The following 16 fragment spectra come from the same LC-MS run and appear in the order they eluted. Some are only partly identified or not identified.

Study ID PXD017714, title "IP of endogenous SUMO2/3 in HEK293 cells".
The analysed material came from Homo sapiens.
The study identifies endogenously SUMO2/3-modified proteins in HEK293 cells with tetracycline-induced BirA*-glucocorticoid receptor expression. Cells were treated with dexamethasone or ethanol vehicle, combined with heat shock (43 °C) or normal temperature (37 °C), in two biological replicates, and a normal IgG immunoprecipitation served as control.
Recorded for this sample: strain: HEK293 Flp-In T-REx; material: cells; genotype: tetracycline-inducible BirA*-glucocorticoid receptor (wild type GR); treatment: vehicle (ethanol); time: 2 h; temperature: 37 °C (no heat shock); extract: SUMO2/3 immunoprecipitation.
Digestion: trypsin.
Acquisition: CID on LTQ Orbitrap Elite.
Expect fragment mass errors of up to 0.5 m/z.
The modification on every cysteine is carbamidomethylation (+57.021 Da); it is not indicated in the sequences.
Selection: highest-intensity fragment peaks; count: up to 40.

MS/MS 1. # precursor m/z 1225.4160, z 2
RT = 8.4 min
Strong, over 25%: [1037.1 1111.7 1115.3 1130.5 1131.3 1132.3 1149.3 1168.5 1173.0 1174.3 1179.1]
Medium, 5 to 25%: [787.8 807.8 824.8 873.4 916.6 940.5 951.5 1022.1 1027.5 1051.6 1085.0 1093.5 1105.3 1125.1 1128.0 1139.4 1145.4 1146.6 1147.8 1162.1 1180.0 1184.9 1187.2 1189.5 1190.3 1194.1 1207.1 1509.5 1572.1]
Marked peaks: no ion series assigned
Top hit: unknown

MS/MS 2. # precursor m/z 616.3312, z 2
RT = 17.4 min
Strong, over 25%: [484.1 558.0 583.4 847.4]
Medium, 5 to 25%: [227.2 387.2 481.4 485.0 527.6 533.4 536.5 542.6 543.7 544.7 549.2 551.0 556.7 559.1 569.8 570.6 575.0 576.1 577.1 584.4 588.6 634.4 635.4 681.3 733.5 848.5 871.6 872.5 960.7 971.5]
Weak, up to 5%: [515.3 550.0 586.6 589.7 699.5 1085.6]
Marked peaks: 387.2 = y3-17 | 515.3 = y4-18 | 533.4 = y4 | 681.3 = b7-18 | 699.5 = b7 | 871.6 = y7-18 | 872.5 = y7-17 | 960.7 = y8 | 1085.6 = b10
Top hit: LGTALQDEKEK, probability 55% or other, probability 45%

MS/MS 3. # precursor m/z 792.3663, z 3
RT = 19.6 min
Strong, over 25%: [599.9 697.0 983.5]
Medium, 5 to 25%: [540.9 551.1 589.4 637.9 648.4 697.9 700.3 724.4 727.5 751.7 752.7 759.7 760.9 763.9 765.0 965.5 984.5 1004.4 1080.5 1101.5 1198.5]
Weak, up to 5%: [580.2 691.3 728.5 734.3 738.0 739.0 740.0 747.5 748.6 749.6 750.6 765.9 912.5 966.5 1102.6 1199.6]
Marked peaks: 540.9 = b10^2+ | 580.2 = y5 | 589.4 = b11^2+ | 599.9 = y11^2+ | 637.9 = b12^2+ | 648.4 = y12^2+ | 697.0 = y13^2+ | 912.5 = b8 | 965.5 = b9-18 | 983.5 = b9 | 984.5 = b9 isotope | 1004.4 = y9 | 1080.5 = b10 | 1101.5 = y10 | 1102.6 = y10 isotope | 1198.5 = y11 | 1199.6 = y11 isotope
Top hit: ESSPPREEAPPPPPPTEDSCAK, probability 90%
Matched intensity: 72%; Bond coverage: 7 of 21

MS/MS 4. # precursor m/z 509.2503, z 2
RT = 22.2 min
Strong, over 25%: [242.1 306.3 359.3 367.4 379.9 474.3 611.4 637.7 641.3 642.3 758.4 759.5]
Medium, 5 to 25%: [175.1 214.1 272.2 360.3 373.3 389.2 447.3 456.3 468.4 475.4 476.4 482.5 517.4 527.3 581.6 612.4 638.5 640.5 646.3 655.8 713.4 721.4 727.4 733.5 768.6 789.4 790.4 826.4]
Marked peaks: 175.1 = y1 | 242.1 = b2-18 | 306.3 = y5^2+ | 359.3 = y3 | 360.3 = y3 isotope | 379.9 = y6^2+ | 389.2 = b3-18 | 456.3 = y4-18 | 474.3 = y4 | 475.4 = y4 isotope | 527.3 = b4-17 | 611.4 = y5 | 612.4 = y5 isotope | 641.3 = b5-18 | 713.4 = b6-17 | 758.4 = y6 | 759.5 = y6 isotope | 826.4 = b7-17
Top hit: QMFHDALR, probability 99%
Matched intensity: 62%; Bond coverage: 5 of 7

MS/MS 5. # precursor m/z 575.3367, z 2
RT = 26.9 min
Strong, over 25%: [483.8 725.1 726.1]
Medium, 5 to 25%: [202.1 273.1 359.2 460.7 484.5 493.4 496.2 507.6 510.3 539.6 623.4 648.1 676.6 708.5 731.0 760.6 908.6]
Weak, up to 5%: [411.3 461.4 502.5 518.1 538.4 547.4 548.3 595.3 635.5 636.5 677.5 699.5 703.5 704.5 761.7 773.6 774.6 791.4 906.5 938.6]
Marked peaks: 359.2 = y3 | 411.3 = y7^2+ | 496.2 = y4 | 538.4 = b5-17 | 595.3 = y5 | 636.5 = b6-18 | 708.5 = y6 | 773.6 = b7-18 | 774.6 = b7-17 | 791.4 = b7 | 908.6 = y8
Top hit: QLSILVHPDK, probability 90%
Matched intensity: 15%; Bond coverage: 6 of 9

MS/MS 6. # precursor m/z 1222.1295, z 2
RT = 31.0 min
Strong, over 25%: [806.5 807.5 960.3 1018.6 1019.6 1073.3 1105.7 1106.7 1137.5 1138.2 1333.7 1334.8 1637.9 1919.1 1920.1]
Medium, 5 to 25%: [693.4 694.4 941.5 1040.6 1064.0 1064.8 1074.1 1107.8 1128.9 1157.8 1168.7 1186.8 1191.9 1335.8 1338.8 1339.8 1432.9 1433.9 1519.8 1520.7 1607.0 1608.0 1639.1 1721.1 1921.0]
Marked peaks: 693.4 = y5 | 806.5 = y6 | 807.5 = y6 isotope | 960.3 = y17^2+ | 1018.6 = y8 | 1019.6 = y8 isotope | 1073.3 = y19^2+ | 1105.7 = y9 | 1106.7 = y9 isotope | 1137.5 = y20^2+ | 1186.8 = y21^2+ | 1333.7 = y11 | 1334.8 = y11 isotope | 1338.8 = b13 | 1339.8 = b13 isotope | 1432.9 = y12 | 1433.9 = y12 isotope | 1519.8 = y13 | 1520.7 = y13 isotope | 1607.0 = y14 | 1608.0 = y14 isotope | 1637.9 = b16 | 1639.1 = b16 isotope | 1721.1 = y15 | 1919.1 = y17 | 1920.1 = y17 isotope
Top hit: AVKPEPTNSSVEVSPDIYQQVR, probability 99%
Matched intensity: 82%; Bond coverage: 13 of 21

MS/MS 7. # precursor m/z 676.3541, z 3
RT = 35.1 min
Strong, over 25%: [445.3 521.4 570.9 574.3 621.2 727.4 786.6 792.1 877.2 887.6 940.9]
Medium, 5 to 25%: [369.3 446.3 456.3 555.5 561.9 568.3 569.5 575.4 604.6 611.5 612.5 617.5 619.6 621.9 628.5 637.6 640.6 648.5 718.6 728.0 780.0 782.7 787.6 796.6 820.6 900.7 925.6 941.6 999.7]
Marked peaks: 445.3 = y4 | 446.3 = y4 isotope | 521.4 = b10^2+ | 561.9 = b11-18^2+ | 568.3 = b5 | 570.9 = b11^2+ | 574.3 = y5 | 575.4 = y5 isotope | 612.5 = b12-18^2+ | 621.2 = b12^2+ | 718.6 = b14-18^2+ | 727.4 = b14^2+ | 786.6 = y7 | 787.6 = y7 isotope | 792.1 = b15^2+ | 820.6 = b16^2+ | 877.2 = b17^2+ | 887.6 = y8 | 940.9 = b18^2+
Top hit: GQRPESGEEAVTLVEGLQK, probability 99%
Matched intensity: 67%; Bond coverage: 9 of 18

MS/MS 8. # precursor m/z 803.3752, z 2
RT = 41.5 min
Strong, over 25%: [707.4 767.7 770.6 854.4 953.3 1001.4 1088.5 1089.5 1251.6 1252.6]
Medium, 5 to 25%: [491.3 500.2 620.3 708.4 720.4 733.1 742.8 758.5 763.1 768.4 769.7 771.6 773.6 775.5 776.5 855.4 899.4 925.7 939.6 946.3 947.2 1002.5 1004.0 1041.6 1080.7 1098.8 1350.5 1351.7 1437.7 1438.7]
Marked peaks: 491.3 = y5 | 500.2 = b5-18 | 620.3 = y6 | 707.4 = y7 | 708.4 = y7 isotope | 854.4 = y8 | 855.4 = y8 isotope | 899.4 = b8 | 1001.4 = y9 | 1002.5 = y9 isotope | 1088.5 = y10 | 1089.5 = y10 isotope | 1251.6 = y11 | 1252.6 = y11 isotope | 1350.5 = y12 | 1351.7 = y12 isotope | 1437.7 = y13 | 1438.7 = y13 isotope
Top hit: APSVYSFFSEEGTGK, probability 99%
Matched intensity: 61%; Bond coverage: 9 of 14

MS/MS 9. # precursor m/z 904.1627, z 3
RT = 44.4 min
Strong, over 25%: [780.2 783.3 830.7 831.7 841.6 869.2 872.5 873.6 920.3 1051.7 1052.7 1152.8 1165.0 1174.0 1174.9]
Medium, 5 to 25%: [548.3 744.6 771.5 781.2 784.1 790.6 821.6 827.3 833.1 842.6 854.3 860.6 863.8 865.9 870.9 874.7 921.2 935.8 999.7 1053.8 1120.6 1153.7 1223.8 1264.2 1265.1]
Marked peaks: 744.6 = b15^2+ or y8 | 780.2 = b16^2+ | 821.6 = b17-18^2+ | 830.7 = b17^2+ | 841.6 = y9 | 842.6 = y9 isotope | 872.5 = b9 | 873.6 = b9 isotope | 920.3 = y19^2+ | 935.8 = b19^2+ | 1051.7 = y11 | 1052.7 = y11 isotope | 1152.8 = y12 | 1153.7 = y12 isotope | 1174.0 = y24^2+ | 1223.8 = y13
Top hit: GHAVPPTLVPLM(ox)NGSATPLPTALGLGGR, probability 90%
Matched intensity: 59%; Bond coverage: 6 of 27

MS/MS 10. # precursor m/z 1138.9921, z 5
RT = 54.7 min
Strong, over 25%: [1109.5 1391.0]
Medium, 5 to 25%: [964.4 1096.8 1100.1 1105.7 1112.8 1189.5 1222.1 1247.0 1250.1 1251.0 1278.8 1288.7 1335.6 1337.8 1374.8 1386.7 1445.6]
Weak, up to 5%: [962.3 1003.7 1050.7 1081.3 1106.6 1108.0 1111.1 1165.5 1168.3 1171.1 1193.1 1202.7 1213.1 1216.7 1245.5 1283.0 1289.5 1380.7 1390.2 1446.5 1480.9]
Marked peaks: no ion series assigned
Top hit: unassigned

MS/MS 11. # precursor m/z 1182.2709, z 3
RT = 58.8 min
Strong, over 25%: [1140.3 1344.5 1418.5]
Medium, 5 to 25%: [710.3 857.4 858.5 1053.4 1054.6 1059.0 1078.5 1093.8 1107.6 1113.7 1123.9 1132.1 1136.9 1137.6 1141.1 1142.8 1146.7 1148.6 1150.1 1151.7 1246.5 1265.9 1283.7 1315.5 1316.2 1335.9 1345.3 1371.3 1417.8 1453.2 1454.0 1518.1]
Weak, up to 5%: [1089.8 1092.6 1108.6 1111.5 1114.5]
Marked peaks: no ion series assigned
Top hit: no confident match

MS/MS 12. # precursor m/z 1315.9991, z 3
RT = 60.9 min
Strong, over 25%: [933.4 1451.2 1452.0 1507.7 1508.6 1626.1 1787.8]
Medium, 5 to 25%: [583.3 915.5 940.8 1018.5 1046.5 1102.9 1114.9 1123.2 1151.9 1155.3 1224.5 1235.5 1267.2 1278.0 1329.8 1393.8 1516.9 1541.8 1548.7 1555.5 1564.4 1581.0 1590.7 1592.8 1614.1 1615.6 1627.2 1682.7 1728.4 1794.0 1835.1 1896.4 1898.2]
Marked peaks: 583.3 = y5 | 915.5 = b8-18 | 933.4 = b8 | 1018.5 = a9 | 1046.5 = b9 | 1114.9 = b20^2+ | 1123.2 = y21-18^2+ | 1451.2 = y27^2+ | 1507.7 = y28^2+ | 1516.9 = b28-18^2+ | 1626.1 = b30^2+ | 1682.7 = b31^2+ | 1787.8 = b33^2+
Top hit: LQCFGDVIIPNPLDTFGNVQMASSTDQTEALPLVVR, probability 60% or other, probability 40%

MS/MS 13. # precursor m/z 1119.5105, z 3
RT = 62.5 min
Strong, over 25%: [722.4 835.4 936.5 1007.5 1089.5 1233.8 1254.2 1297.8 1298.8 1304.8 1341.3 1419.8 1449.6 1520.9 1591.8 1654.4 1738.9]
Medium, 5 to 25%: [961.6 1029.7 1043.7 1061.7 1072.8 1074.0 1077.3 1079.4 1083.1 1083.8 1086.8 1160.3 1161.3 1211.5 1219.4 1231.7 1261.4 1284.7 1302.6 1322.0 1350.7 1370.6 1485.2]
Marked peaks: no ion series assigned
Top hit: no confident match

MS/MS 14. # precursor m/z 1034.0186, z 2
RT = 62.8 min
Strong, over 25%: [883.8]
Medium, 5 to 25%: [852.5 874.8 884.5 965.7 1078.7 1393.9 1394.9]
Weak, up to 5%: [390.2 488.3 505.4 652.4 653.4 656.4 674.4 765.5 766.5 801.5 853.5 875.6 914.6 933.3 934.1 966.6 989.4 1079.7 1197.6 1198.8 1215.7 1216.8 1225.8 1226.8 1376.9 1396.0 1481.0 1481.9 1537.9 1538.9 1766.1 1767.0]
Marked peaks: 390.2 = y4 | 505.4 = y5 | 652.4 = y6 | 653.4 = y6 isotope | 656.4 = b7-18 | 674.4 = b7 | 765.5 = y7 | 766.5 = y7 isotope | 852.5 = y8 | 853.5 = y8 isotope | 874.8 = y17-18^2+ | 883.8 = y17^2+ | 933.3 = y18^2+ | 965.7 = y9 | 966.6 = y9 isotope | 989.4 = b10 | 1078.7 = y10 | 1079.7 = y10 isotope | 1215.7 = b12 | 1216.8 = b12 isotope | 1225.8 = y11 | 1226.8 = y11 isotope | 1393.9 = y13 | 1394.9 = y13 isotope | 1537.9 = y15 | 1538.9 = y15 isotope | 1766.1 = y17 | 1767.0 = y17 isotope
Top hit: DSVPMGSPAFLLSLFDGGTR, probability 99%
Matched intensity: 85%; Bond coverage: 12 of 19

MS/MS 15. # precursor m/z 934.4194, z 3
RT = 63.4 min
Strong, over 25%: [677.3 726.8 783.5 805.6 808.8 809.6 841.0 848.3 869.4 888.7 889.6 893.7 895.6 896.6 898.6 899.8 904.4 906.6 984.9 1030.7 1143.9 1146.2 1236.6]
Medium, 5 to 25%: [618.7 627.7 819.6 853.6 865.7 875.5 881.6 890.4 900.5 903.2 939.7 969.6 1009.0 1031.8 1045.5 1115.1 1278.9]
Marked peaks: no ion series assigned
Top hit: no peptide assigned

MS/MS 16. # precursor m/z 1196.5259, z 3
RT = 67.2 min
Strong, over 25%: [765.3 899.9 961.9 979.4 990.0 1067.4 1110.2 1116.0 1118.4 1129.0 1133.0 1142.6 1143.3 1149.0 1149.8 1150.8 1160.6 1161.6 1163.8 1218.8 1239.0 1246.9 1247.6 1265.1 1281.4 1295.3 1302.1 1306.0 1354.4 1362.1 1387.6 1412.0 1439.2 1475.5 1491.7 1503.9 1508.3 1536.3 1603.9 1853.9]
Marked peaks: no ion series assigned
Top hit: none found